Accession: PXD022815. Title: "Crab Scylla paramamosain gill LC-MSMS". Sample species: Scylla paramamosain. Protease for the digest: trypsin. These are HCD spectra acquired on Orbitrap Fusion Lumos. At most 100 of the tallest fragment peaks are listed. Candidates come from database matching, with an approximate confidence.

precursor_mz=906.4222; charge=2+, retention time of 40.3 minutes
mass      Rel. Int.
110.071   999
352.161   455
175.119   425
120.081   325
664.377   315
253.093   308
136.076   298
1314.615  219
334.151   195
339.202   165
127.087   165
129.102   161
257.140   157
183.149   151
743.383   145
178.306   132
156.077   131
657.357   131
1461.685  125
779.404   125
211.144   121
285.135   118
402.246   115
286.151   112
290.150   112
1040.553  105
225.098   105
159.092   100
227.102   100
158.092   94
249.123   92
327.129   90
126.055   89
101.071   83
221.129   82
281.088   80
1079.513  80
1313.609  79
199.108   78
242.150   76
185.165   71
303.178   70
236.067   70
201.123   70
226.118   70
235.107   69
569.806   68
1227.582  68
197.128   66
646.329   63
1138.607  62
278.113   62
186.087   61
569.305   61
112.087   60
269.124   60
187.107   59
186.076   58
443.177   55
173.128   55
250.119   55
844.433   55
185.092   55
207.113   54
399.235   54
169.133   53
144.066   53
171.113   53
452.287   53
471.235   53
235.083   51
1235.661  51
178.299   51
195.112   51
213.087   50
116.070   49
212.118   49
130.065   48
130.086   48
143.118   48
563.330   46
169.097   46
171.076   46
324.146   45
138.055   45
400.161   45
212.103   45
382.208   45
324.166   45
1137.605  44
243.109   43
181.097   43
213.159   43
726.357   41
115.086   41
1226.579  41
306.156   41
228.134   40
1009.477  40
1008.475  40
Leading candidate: VDHFSFANDDTFLQR, 99%
Chemical formula: C81H114N22O26
Calculated mass: 1810.8275 Da
Mass error: +1.3 ppm
Bond coverage: 10 of 14
Residues the ladder does not order: V1-H3, N8-D9, F12-L13
Interpreted peaks: 110.07 imm H, 352.16 b3+, 175.12 y1+, 120.08 imm F, 664.38 y5+, 334.15 b3-H2O+, 779.40 y6+, 286.15 y2-NH3+, 158.09 y1-NH3+, 101.07 imm Q, 1079.51 y9+, 1313.61 y11+, 303.18 y2+, 112.09 imm R-NH3, 187.11 a2+, 399.24 y3-NH3+, 563.33 y4+, 400.16 int(DHF), 324.17 a3+, 1226.58 y10+, 1009.48 y8+ isotope, 1008.48 y8+